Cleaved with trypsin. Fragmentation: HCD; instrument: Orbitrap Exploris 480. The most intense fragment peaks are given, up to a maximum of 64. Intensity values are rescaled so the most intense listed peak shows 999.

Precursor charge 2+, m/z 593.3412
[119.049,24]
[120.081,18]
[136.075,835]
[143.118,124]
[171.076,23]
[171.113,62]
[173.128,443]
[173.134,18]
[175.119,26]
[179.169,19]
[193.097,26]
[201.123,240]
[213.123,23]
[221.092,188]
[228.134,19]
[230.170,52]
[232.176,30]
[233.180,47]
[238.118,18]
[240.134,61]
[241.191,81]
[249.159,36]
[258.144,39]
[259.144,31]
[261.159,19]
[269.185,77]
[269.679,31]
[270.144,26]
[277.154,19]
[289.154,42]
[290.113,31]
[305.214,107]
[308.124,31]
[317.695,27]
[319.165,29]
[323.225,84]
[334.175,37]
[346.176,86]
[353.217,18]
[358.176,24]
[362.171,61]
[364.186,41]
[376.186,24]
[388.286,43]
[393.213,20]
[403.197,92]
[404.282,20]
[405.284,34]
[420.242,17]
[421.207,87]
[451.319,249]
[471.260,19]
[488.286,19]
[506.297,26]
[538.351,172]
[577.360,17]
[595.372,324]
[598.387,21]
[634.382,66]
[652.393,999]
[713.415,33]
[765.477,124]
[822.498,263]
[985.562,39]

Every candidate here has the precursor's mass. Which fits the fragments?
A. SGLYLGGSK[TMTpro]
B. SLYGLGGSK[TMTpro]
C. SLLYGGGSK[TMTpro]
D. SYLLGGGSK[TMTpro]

SLYGLGGSK[TMTpro], choice B.

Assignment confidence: firm
Ion assignments: 136.075 [immonium Y], 143.118 [int GL-CO], 171.113 [int GL], 173.128 [a2+], 193.097 [int YG-CO], 201.123 [b2+], 221.092 [int YG], 228.134 [int GLG], 249.159 [int LY-CO], 277.154 [int LY], 305.214 [tag ion], 317.695 [y4-H2O++], 334.175 [int LYG], 346.176 [b3-H2O+], 364.186 [b3+], 393.213 [a4+], 403.197 [b4-H2O+], 421.207 [b4+], 451.319 [y1+], 538.351 [y2+], 577.360 [y3-H2O+], 595.372 [y3+], 634.382 [y4-H2O+], 652.393 [y4+], 765.477 [y5+], 822.498 [y6+], 985.562 [y7+]